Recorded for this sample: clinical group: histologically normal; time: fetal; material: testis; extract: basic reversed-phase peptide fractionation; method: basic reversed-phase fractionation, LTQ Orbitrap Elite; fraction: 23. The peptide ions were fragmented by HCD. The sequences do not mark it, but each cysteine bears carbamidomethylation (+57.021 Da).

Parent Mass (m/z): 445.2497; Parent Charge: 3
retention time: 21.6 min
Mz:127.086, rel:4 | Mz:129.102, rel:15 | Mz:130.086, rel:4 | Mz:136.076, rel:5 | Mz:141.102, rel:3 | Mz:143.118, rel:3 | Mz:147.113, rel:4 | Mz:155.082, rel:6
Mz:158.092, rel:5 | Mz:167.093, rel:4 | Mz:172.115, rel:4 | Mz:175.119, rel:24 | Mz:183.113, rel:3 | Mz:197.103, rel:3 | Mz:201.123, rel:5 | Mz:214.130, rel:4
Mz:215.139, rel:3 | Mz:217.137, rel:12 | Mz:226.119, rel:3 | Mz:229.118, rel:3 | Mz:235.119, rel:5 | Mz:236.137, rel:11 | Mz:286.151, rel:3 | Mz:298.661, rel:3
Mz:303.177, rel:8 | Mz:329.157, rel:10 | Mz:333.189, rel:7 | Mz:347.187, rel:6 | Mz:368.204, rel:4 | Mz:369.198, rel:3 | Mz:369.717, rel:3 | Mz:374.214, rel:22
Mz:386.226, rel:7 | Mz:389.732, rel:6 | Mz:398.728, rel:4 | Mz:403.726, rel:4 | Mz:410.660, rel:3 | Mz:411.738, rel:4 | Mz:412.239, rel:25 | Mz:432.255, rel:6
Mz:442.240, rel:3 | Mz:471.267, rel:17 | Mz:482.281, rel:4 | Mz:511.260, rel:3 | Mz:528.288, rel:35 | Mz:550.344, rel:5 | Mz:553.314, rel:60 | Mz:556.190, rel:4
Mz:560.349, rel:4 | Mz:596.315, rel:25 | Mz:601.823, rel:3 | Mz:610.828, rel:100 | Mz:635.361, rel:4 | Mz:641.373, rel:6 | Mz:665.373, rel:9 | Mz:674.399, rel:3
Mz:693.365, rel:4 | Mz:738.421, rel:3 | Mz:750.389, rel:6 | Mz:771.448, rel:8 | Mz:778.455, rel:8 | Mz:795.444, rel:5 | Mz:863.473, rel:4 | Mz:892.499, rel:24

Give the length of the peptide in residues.
Peptide length = 14 residues.

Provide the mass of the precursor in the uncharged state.
Taking the proton mass 1.00728 off the m/z and then multiplying by 3 gives 1332.727 Da.

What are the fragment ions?
127.086: int PG-CO; 155.082: int PG; 158.092: y1-NH3; 175.119: y1; 201.123: a2; 214.130: int GR; 226.119: int GPA; 229.118: b2; 236.137: y5++; 286.151: y3-NH3; 298.661: b6++; 303.177: y3; 329.157: int DGR; 347.187: b7++; 368.204: int GRPG; 369.717: y8++; 374.214: y4; 403.726: b8++; 442.240: b4; 471.267: y5; 511.260: y6-NH3; 528.288: y6; 553.314: y12++; 596.315: b6; 601.823: y13-H2O++; 610.828: y13++; 641.373: y7; 665.373: a7; 693.365: b7; 738.421: y8; 795.444: y9; 863.473: b9; 892.499: y10

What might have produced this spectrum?
IDGRPGPIGPAGAR
Estimated probability: 99%
Alternative assignments: none

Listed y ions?
y1, y3, y4, y5, y6, y7, y8, y9, y10, y12 and y13.

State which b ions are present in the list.
b2, b4, b6, b7, b8 and b9.

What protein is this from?
Collagen alpha-2(I) chain (COL1A2, P08123), residues 473 to 486.

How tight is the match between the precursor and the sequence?
Compared with the calculated m/z (445.2494), the error amounts to +0.8 ppm.